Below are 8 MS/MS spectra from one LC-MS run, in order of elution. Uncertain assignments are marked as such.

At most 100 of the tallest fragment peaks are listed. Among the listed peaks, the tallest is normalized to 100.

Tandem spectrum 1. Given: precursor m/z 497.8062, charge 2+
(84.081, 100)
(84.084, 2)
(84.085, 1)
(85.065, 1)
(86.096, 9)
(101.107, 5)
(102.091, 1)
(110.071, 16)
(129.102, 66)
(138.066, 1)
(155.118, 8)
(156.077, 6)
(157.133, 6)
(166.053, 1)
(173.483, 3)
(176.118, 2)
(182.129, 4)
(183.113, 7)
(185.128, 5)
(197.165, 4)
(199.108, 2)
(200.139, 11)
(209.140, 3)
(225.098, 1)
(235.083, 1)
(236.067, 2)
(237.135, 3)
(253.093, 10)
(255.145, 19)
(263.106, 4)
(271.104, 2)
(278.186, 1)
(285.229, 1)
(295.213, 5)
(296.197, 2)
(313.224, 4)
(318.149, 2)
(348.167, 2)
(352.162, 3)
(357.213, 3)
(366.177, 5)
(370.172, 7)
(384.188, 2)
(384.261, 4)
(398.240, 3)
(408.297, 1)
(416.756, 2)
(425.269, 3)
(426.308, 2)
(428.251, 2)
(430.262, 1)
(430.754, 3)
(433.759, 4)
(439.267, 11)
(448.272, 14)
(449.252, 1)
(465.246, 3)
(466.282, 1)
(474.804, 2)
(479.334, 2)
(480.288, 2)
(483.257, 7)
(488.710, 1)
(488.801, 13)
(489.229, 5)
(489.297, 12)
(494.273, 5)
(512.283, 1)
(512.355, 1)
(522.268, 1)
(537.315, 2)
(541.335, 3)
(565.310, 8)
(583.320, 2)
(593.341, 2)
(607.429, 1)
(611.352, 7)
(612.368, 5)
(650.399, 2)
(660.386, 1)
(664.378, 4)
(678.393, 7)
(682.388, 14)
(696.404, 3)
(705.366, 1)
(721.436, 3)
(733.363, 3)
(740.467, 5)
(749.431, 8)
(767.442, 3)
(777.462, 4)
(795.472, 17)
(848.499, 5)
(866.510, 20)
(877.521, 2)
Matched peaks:
- 255.145: y2+ +HV
- 370.172: y3+ +D
- 483.257: y4+ +L
- 611.352: y5+ +K
- 682.388: y6+ +A
- 795.472: y7+ +L
- 398.240: y7++
- 866.510: y8+ +A
- 433.759: y8++
- 200.139: b2+ +KA
- 313.224: b3+ +L
- 384.261: b4+ +A
- 512.355: b5+ +K
- 740.467: b7+ +LD
- 877.521: b8+ +H
- 439.267: b8++
- 237.135: y2-H2O+
- 352.162: y3-H2O+
- 465.246: y4-H2O+
- 593.341: y5-H2O+
- 664.378: y6-H2O+
- 777.462: y7-H2O+
- 848.499: y8-H2O+
- 182.129: b2-H2O+
- 183.113: b2-NH3+
- 295.213: b3-H2O+
- 296.197: b3-NH3+
- 607.429: b6-H2O+
- 430.262: b8-H2O++
- 430.754: b8-NH3++
- 101.107: a1+
- 285.229: a3+
- 488.801: precursor-H2O++
- 489.297: precursor-NH3++
- 157.133: int(AL-CO)
- 185.128: int(AL)
- 225.098: int(DH-CO)
- 253.093: int(DH)
- 357.213: int(KLD)
- 366.177: int(LDH)
- 426.308: int(LAKL)
- 428.251: int(AKLD)
- 494.273: int(KLDH)
- 84.081: immonium K-NH3
- 86.096: immonium L/I
- 110.071: immonium H
Proposed sequence: KALAKLDHV (prob. 0.99)
Monoisotopic mass: 993.5971 Da; Precursor error: +0.7 ppm; Cleavages seen: 8 of 8; Measured neutral mass: 993.598 Da

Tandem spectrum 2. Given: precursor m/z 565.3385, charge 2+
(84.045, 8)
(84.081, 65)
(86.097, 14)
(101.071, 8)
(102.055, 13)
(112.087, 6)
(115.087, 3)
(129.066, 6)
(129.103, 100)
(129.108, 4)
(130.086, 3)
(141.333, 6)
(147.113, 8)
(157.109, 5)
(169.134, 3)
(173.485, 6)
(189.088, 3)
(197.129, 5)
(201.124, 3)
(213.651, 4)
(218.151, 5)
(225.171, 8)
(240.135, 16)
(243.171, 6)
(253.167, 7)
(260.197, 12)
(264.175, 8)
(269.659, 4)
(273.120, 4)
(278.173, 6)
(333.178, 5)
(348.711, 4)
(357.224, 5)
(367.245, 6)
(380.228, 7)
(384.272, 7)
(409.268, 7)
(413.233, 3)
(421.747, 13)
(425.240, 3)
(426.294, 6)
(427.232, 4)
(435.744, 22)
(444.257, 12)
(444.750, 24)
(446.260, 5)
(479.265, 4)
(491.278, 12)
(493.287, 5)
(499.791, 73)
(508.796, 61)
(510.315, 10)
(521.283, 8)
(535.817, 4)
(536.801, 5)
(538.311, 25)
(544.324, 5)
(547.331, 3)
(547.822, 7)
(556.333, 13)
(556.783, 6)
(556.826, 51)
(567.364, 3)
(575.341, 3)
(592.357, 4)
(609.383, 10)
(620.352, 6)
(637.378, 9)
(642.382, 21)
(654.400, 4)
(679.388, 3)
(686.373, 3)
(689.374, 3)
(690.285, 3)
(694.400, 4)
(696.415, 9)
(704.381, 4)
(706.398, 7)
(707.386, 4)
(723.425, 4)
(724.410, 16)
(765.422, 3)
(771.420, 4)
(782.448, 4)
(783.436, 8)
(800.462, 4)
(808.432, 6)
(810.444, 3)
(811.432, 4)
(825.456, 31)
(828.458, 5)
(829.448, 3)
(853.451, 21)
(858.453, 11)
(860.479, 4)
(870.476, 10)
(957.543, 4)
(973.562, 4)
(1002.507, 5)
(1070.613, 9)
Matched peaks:
- 260.197: y2+ +KL
- 575.341: y5+ +VSE
- 704.381: y6+ +E
- 860.479: y7+ +R
- 973.562: y8+ +L
- 426.294: b3+ +RLR
- 278.173: b4++ +E
- 654.400: b5+ +V
- 870.476: b7+ +SE
- 435.744: b7++
- 499.791: b8++ +K
- 243.171: y2-NH3+
- 686.373: y6-H2O+
- 421.747: y7-H2O++
- 253.167: b2-NH3+
- 409.268: b3-NH3+
- 538.311: b4-NH3+
- 269.659: b4-NH3++
- 637.378: b5-NH3+
- 723.425: b6-H2O+
- 724.410: b6-NH3+
- 853.451: b7-NH3+
- 427.232: b7-NH3++
- 491.278: b8-NH3++
- 556.333: precursor-H2O++
- 556.826: precursor-NH3++
- 84.045: immonium E-H2O
- 84.081: immonium K-NH3
- 86.097: immonium L/I
- 102.055: immonium E
- 112.087: immonium R-NH3
Proposed sequence: RLREVSEKL (prob. 0.99)
Monoisotopic mass: 1128.6615 Da; Precursor error: +0.8 ppm; Cleavages seen: 7 of 8; Measured neutral mass: 1128.662 Da

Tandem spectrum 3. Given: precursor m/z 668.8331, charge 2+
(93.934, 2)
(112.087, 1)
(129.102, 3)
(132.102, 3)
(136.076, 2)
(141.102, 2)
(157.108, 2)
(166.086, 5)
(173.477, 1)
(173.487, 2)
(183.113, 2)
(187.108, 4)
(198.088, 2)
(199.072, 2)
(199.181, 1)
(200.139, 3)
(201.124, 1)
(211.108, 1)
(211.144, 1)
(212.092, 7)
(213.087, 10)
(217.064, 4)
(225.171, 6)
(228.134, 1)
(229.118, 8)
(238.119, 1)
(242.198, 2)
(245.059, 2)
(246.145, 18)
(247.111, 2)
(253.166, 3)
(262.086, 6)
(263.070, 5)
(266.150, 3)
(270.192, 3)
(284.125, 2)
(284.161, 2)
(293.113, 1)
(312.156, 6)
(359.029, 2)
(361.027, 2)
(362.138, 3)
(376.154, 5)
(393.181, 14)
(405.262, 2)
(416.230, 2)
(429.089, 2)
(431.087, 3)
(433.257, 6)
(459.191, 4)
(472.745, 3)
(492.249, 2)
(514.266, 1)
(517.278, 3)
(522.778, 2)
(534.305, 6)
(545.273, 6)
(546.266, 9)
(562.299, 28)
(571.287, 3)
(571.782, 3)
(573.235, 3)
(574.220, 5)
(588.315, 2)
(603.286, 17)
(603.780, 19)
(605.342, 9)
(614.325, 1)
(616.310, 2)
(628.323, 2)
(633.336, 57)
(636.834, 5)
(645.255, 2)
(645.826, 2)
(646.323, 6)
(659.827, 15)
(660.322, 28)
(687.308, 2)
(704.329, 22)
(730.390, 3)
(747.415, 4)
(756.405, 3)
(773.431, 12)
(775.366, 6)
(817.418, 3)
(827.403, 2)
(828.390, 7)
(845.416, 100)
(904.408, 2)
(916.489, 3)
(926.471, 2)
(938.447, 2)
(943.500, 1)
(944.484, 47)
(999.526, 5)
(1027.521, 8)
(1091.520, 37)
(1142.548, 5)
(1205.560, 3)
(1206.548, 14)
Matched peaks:
- 132.102: y1+ +L
- 246.145: y2+ +N
- 393.181: y3+ +M[Oxidation]
- 492.249: y4+ +V
- 704.329: y6+ +PD
- 775.366: y7+ +A
- 904.408: y8+ +E
- 270.192: b2+ +RI
- 433.257: b3+ +Y
- 562.299: b4+ +E
- 633.336: b5+ +A
- 730.390: b6+ +P
- 845.416: b7+ +D
- 944.484: b8+ +V
- 472.745: b8++
- 1091.520: b9+ +M[Oxidation]
- 546.266: b9++
- 1205.560: b10+ +N
- 603.286: b10++
- 228.134: y2-H2O+
- 229.118: y2-NH3+
- 376.154: y3-NH3+
- 687.308: y6-NH3+
- 253.166: b2-NH3+
- 416.230: b3-NH3+
- 545.273: b4-NH3+
- 616.310: b5-NH3+
- 827.403: b7-H2O+
- 828.390: b7-NH3+
- 926.471: b8-H2O+
- 1027.521: b9-CH4SO+
- 242.198: a2+
- 405.262: a3+
- 534.305: a4+
- 605.342: a5+
- 817.418: a7+
- 916.489: a8+
- 636.834: precursor-CH4SO++
- 659.827: precursor-H2O++
- 660.322: precursor-NH3++
- 213.087: int(PD)
- 247.111: int(VM[Oxidation])
- 262.086: int(M[Oxidation]N)
- 284.125: int(APD)
- 293.113: int(YE)
- 312.156: int(PDV)
- 362.138: int(DVM[Oxidation])
- 459.191: int(PDVM[Oxidation])
- 573.235: int(PDVM[Oxidation]N)
- 112.087: immonium R-NH3
- 136.076: immonium Y
Proposed sequence: RIYEAPDVM[Oxidation]NL (prob. 0.99)
Monoisotopic mass: 1335.6493 Da; Precursor error: +1.8 ppm; Cleavages seen: 9 of 10; Measured neutral mass: 1335.652 Da

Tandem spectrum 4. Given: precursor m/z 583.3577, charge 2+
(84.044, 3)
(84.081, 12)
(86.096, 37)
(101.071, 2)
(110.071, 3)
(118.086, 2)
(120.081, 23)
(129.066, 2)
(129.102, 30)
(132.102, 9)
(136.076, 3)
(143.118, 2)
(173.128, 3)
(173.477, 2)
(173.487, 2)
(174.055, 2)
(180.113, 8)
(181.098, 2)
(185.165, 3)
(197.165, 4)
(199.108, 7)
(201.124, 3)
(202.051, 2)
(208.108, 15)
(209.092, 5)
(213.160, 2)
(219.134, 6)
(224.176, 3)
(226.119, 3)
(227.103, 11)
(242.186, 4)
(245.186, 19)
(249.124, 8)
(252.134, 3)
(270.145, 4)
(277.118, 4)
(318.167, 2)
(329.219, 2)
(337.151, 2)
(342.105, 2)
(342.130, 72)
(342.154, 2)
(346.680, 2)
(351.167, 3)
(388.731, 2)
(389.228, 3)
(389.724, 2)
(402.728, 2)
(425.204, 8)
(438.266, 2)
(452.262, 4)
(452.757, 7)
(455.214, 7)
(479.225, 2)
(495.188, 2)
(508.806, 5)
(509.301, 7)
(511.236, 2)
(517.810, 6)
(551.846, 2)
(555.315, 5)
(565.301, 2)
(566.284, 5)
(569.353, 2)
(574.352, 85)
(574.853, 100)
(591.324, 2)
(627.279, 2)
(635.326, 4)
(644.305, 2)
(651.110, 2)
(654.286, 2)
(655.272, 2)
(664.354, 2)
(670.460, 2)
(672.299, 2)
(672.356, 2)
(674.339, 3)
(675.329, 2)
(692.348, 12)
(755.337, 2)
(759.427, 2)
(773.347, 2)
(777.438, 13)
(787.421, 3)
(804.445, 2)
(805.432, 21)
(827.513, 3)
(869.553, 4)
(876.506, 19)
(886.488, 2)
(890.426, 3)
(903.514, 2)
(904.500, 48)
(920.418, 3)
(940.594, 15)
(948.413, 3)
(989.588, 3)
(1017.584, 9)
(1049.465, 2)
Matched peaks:
- 132.102: y1+ +L
- 245.186: y2+ +L
- 670.460: y6+
- 869.553: y8+ +AQ
- 940.594: y9+ +A
- 226.119: b2+ +QP
- 517.810: b10++
- 208.108: b2-H2O+
- 209.092: b2-NH3+
- 351.167: b4-NH3+
- 479.225: b5-NH3+
- 635.326: b6-NH3+
- 318.167: b6-NH3++
- 692.348: b7-NH3+
- 346.680: b7-NH3++
- 804.445: b8-H2O+
- 805.432: b8-NH3+
- 402.728: b8-H2O++
- 903.514: b9-H2O+
- 904.500: b9-NH3+
- 452.262: b9-H2O++
- 452.757: b9-NH3++
- 1017.584: b10-NH3+
- 508.806: b10-H2O++
- 509.301: b10-NH3++
- 101.071: a1+
- 574.352: precursor-H2O++
- 185.165: int(LV-CO)
- 213.160: int(LV)
- 84.044: immonium Q-NH3
- 86.096: immonium L/I
- 574.853: precursor-H2O++ isotope
Proposed sequence: QPAAQRGLVLL (prob. 0.98)
Monoisotopic mass: 1164.6979 Da; Precursor error: +2.5 ppm; Cleavages seen: 5 of 10; Measured neutral mass: 1164.701 Da

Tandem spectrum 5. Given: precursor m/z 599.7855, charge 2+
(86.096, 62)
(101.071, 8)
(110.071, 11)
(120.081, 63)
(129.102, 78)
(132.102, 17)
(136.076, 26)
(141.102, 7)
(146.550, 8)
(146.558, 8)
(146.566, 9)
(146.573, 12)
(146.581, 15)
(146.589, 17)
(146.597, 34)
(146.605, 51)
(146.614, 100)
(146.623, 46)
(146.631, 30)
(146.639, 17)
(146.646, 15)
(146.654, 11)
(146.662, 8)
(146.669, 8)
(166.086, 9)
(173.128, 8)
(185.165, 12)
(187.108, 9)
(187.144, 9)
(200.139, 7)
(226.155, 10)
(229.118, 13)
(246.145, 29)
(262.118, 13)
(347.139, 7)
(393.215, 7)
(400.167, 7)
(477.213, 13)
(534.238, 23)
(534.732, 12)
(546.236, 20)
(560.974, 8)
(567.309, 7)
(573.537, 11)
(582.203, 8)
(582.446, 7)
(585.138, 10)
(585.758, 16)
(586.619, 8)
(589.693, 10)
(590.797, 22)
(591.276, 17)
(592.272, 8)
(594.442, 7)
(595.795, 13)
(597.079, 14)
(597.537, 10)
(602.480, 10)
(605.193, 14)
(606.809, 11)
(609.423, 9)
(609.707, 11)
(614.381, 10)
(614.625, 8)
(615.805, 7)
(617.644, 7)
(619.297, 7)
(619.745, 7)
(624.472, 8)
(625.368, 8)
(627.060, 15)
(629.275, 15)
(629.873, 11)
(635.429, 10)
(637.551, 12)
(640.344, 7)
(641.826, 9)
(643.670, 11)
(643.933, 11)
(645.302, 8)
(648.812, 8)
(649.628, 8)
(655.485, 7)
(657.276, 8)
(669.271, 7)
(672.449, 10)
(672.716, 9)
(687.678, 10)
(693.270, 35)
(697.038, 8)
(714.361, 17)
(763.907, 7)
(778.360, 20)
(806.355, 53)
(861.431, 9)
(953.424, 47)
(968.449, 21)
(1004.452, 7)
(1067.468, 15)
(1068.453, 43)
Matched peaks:
- 132.102: y1+ +L
- 246.145: y2+ +N
- 393.215: y3+ +F
- 546.236: b4+
- 693.270: b5+ +M[Oxidation]
- 347.139: b5++
- 806.355: b6+ +I
- 953.424: b7+ +F
- 477.213: b7++
- 1067.468: b8+ +N
- 534.238: b8++
- 229.118: y2-NH3+
- 400.167: b3-NH3+
- 629.275: b5-CH4SO+
- 778.360: a6+
- 591.276: precursor-NH3++
- 86.096: immonium L/I
- 120.081: immonium F
Proposed sequence: RMEEM[Oxidation]IFNL (prob. 0.98)
Monoisotopic mass: 1197.5522 Da; Precursor error: +3.5 ppm; Cleavages seen: 5 of 8; Measured neutral mass: 1197.556 Da

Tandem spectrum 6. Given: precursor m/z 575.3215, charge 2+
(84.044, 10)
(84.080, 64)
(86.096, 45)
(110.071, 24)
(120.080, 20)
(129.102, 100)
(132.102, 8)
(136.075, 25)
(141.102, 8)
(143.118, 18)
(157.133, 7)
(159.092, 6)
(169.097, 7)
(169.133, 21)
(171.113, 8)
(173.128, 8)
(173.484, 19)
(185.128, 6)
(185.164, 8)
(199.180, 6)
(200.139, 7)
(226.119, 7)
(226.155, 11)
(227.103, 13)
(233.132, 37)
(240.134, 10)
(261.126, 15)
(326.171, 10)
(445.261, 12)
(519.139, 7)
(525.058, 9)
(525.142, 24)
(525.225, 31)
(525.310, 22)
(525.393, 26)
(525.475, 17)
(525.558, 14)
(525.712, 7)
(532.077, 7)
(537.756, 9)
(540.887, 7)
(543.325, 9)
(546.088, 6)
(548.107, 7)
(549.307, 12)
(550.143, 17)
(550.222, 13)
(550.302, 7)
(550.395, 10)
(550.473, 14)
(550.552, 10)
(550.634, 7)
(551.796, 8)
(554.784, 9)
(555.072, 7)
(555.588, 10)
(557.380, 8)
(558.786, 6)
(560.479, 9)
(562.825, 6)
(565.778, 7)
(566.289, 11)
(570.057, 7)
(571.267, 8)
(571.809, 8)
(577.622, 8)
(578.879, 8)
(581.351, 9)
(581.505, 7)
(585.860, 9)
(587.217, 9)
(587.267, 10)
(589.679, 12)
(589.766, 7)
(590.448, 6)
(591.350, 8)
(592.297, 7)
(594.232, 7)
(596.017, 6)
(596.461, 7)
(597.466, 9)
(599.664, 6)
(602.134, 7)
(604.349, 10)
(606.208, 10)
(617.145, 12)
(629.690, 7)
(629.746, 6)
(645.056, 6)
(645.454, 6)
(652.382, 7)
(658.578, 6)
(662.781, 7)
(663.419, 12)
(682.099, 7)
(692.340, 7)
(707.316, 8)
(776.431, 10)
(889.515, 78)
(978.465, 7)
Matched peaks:
- 132.102: y1+ +I
- 663.419: y5+
- 889.515: y7+ +PE
- 445.261: y7++
- 261.126: b2+ +M[Oxidation]L
- 233.132: a2+
- 543.325: precursor-CH4SO++
- 84.044: immonium E-H2O
- 86.096: immonium L/I
- 136.075: immonium Y
Proposed sequence: M[Oxidation]LPEVLYRI (prob. 0.75)
Measured neutral mass: 1148.628 Da

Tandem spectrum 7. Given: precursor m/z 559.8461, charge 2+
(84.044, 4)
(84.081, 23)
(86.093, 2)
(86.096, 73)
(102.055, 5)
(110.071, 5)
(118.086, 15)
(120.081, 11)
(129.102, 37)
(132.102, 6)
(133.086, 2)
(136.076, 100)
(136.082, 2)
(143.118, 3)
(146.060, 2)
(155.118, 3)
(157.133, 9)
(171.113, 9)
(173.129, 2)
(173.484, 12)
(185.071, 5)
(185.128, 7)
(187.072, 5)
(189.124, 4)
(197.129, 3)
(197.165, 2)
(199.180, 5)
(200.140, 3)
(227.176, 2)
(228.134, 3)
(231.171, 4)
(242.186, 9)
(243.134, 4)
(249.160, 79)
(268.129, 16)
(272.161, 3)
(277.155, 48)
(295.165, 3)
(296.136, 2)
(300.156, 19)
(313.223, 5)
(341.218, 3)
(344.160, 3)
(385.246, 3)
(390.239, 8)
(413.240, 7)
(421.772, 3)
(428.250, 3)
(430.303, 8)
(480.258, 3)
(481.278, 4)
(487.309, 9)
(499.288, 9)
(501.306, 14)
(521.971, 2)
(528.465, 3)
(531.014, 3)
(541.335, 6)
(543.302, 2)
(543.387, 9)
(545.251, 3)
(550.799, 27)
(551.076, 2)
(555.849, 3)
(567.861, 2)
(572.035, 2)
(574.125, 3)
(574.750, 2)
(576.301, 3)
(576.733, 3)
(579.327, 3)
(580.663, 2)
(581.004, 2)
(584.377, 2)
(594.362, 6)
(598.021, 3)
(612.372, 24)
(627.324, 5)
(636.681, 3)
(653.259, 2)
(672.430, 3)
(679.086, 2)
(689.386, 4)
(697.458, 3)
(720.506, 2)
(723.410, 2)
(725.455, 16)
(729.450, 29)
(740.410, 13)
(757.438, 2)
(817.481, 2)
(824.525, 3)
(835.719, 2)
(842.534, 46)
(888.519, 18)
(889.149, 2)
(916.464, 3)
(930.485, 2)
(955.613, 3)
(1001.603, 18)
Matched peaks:
- 118.086: y1+ +V
- 231.171: y2+ +L
- 430.303: y4+ +KA
- 543.387: y5+ +L
- 672.430: y6+ +E
- 729.450: y7+ +G
- 842.534: y8+ +L
- 421.772: y8++
- 955.613: y9+ +L
- 277.155: b2+ +YL
- 390.239: b3+ +L
- 576.301: b5+ +GE
- 689.386: b6+ +L
- 817.481: b7+ +K
- 888.519: b8+ +A
- 1001.603: b9+ +L
- 501.306: b9++
- 824.525: y8-H2O+
- 249.160: a2+
- 143.118: int(LG-CO)
- 157.133: int(AL-CO)
- 171.113: int(LG)
- 185.128: int(AL)
- 187.072: int(GE)
- 199.180: int(LL-CO)
- 200.140: int(KA)
- 227.176: int(LL)
- 242.186: int(LK)
- 243.134: int(EL)
- 300.156: int(LGE)
- 313.223: int(LKA)
- 413.240: int(LLGE)
- 428.250: int(GELK)
- 84.044: immonium E-H2O
- 84.081: immonium K-NH3
- 86.096: immonium L/I
- 102.055: immonium E
- 136.076: immonium Y
Proposed sequence: YLLGELKALV (prob. 0.99)
Monoisotopic mass: 1117.6747 Da; Precursor error: +2.6 ppm; Cleavages seen: 9 of 9; Measured neutral mass: 1117.678 Da

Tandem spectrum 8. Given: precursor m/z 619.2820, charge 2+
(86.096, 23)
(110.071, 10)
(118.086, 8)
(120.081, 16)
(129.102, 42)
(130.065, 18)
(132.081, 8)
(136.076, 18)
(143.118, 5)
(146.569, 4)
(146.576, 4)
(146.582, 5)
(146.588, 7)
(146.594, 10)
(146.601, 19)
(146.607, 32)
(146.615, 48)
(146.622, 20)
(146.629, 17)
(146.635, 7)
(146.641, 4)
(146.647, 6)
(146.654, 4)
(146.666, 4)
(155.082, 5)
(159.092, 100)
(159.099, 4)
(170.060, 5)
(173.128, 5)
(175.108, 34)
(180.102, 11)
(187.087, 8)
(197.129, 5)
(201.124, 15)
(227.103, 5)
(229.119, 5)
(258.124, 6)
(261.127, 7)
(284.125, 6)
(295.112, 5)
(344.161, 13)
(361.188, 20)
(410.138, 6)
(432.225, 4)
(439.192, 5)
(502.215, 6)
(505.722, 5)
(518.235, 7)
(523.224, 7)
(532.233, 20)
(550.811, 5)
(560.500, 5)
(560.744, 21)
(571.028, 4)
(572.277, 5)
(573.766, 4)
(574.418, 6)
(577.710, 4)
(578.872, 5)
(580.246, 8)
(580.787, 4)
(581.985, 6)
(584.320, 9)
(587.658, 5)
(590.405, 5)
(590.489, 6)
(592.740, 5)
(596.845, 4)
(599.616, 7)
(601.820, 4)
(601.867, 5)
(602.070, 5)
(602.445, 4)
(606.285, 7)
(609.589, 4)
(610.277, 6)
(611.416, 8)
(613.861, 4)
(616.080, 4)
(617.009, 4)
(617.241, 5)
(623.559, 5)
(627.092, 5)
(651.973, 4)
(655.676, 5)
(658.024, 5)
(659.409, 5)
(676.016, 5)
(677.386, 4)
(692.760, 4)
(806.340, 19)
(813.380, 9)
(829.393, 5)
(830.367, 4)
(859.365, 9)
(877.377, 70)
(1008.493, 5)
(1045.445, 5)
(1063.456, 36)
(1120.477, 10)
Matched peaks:
- 118.086: y1+ +V
- 175.108: y2+ +G
- 361.188: y3+ +W
- 432.225: y4+ +A
- 830.367: y8+
- 261.127: b2+ +IM[Oxidation]
- 523.224: b4+ +FD
- 580.246: b5+ +G
- 806.340: b7+ +PE
- 877.377: b8+ +A
- 1063.456: b9+ +W
- 1120.477: b10+ +G
- 197.129: b2-CH4SO+
- 813.380: b8-CH4SO+
- 859.365: b8-H2O+
- 1045.445: b9-H2O+
- 610.277: precursor-H2O++
- 284.125: int(GPE)
- 410.138: int(M[Oxidation]FD)
- 86.096: immonium L/I
- 120.081: immonium F
- 159.092: immonium W
Proposed sequence: IM[Oxidation]FDGPEAWGV (prob. 0.99)
Monoisotopic mass: 1236.5485 Da; Precursor error: +0.8 ppm; Cleavages seen: 8 of 10; Measured neutral mass: 1236.549 Da

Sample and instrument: Taxonomy: Homo sapiens. HLA-I complexes from SK-N-MC/HLA-A*02:01 cells were immunoprecipitated (bb7.2 then w6/32) and acid-eluted. Peptides were fractionated on monolithic C18 RP-HPLC into pools, then analysed label-free on an Orbitrap Fusion. These peptides were analyzed without prior protease digestion. Mass spectrometer Orbitrap Fusion, fragmentation HCD.